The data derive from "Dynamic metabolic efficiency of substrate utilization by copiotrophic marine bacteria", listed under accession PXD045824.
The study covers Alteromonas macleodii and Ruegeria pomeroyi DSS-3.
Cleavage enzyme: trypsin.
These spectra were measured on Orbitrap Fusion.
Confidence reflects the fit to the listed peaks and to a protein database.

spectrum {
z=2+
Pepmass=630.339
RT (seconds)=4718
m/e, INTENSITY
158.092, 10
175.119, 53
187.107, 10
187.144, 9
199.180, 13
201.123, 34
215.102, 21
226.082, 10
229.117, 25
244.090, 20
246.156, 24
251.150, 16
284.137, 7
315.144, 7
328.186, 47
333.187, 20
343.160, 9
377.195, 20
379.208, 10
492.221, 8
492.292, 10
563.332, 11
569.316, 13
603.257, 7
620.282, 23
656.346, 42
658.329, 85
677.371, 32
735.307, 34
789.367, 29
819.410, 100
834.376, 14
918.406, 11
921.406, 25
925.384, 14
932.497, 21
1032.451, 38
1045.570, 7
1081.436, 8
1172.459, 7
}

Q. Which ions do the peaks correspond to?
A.
819.410  y7
175.119  y1
328.186  b3
656.346  y6
932.497  y8
215.102  b2
569.316  y5
158.092  y1-NH3
187.107  a2
1045.570  y9

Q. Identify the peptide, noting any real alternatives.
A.
1) VDLIYSGLSHR (confidence 99%)
Likely also present: LHGALANMC(cam)SVDQDMAR/3 at m/z 630.29, with y2 246.156, b2 251.150, y3 377.195, b4 379.208, y4 492.221, b5 492.292, b6 563.332, y5 620.282, b7 677.371, y6 735.307, y7 834.376, y8 921.406, y9 1081.436